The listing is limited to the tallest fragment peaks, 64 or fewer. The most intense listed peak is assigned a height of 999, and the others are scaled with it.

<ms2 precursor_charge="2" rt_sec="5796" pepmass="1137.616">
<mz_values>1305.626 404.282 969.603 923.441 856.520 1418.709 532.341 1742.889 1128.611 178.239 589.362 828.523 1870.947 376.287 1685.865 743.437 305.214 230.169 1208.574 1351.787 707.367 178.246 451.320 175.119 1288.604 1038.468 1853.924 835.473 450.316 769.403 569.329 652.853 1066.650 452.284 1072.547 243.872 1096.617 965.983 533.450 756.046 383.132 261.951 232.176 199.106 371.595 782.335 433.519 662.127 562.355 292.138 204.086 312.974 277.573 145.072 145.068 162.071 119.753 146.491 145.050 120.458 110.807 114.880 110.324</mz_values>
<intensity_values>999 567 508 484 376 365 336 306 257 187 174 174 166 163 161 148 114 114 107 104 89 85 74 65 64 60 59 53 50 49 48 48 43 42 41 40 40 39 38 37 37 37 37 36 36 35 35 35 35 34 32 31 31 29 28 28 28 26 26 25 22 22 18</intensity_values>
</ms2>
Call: [+304.2071]-VQGPGILPGLDSESASSSIR
Estimated confidence: high
Mods: a TMTpro tag on the N-terminus
Theoretical neutral mass: 2273.2188 Da
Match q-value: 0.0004
Identified fragments:
ion	m/z
y1 +R	175.119
y7	707.367
y9 +SE	923.441
y10 +D	1038.468
y12 +GL	1208.574
y13 +P	1305.626
y14 +L	1418.709
y17 +PGI	1685.865
y18 +G	1742.889
y19 +Q	1870.947
b1 +[+304.2071]-V	404.282
b2 +Q	532.341
b3 +G	589.362
b5 +PG	743.437
b6 +I	856.520
b7 +L	969.603
b8 +P	1066.650
b11 +GLD	1351.787
y13-NH3	1288.604
y19-NH3	1853.924
a1	376.287
a6	828.523
prec-H2O++	1128.611
intact tag	305.214

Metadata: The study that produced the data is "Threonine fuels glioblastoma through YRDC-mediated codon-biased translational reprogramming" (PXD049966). Sampled organism(s): Homo sapiens. Sample details: strain: GSC456; material: glioblastoma stem cells; health: glioblastoma; fraction: 04. The enzyme used for digestion was trypsin. Instrument: Orbitrap Fusion Lumos (fragmentation by HCD).